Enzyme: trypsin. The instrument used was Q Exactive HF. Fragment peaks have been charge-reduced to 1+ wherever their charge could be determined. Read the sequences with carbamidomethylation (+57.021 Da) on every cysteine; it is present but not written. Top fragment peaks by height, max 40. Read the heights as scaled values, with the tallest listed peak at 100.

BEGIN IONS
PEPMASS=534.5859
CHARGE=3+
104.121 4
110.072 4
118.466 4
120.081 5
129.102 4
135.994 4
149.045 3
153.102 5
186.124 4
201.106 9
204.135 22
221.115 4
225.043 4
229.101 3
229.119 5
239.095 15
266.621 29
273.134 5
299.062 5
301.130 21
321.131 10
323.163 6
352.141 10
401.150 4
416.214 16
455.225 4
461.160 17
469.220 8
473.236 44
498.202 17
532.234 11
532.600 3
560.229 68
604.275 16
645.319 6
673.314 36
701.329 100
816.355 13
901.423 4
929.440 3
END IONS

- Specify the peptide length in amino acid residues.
  14 residues.

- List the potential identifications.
  HYCVILDPMGPDGK
Conf.: very high, 99%

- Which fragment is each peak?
  110.072 is imm H; 129.102 is y1-H2O; 186.124 is y2-H2O; 201.106 is internal PM-CO; 204.135 is y2; 229.101 is internal PM; 229.119 is internal LD; 273.134 is a2; 301.130 is b2; 401.150 is internal DPMG; 416.214 is y4; 455.225 is y5-H2O; 461.160 is b3; 473.236 is y5; 498.202 is internal PMGPD; 532.234 is a4; 560.229 is b4; 604.275 is y6; 645.319 is a5; 673.314 is b5; 701.329 is y7; 816.355 is y8; 901.423 is b7; 929.440 is y9

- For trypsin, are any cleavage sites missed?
  None were missed.